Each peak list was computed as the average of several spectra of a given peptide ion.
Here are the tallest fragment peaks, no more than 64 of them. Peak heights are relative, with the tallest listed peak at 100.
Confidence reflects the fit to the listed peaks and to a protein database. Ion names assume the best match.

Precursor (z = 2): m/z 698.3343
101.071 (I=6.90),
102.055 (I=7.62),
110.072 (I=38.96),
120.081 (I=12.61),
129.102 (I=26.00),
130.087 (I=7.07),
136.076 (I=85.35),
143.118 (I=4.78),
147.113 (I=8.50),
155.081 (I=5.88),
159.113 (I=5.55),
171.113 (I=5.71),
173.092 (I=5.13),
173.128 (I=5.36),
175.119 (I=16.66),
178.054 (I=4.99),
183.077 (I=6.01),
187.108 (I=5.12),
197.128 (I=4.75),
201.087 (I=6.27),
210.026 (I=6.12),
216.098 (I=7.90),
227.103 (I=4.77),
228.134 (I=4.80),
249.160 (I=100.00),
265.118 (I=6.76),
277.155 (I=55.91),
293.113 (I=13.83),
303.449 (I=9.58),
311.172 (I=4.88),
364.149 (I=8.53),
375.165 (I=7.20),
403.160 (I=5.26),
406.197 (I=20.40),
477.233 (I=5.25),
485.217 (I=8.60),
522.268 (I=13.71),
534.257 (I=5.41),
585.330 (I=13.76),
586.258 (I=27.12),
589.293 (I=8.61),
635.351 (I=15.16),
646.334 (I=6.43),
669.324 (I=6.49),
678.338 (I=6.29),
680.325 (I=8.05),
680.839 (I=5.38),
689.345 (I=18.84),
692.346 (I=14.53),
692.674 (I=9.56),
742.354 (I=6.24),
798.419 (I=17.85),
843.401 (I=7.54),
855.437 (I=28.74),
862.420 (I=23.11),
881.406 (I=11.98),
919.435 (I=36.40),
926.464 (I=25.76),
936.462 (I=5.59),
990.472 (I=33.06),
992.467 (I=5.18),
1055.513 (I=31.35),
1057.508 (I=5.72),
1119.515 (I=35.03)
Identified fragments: 102.055 = immonium E | 136.076 = immonium Y | 173.092 = internal-EA-28 | 175.119 = y1 | 183.077 = internal-EA-18 | 201.087 = internal-EA | 249.160 = a2 | 265.118 = internal-TY | 277.155 = b2 | 293.113 = internal-YE | 364.149 = internal-YEA | 406.197 = b3 | 477.233 = b4 | 485.217 = y3 | 522.268 = y4-64 | 534.257 = b5 | 635.351 = y5-64 | 798.419 = y6-64 | 855.437 = y7-64 | 862.420 = y6 | 919.435 = y7 | 926.464 = y8-64 | 990.472 = y8 | 1055.513 = y9-64 | 1119.515 = y9
Call: LYEAGYITYM(ox)R
Certainty: 99%
Runners-up: none
Mods: oxidation on M10 | Intensity explained: 63% | Backbone bonds with an ion: 6 of 10 | Protein match: DNA topoisomerase 1 (topA, P06612) | Stretches of unproven order: L1-Y2, Y6-T8, Y9-M10

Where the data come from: The sample comes from Escherichia coli. The experiment used HCD for fragmentation.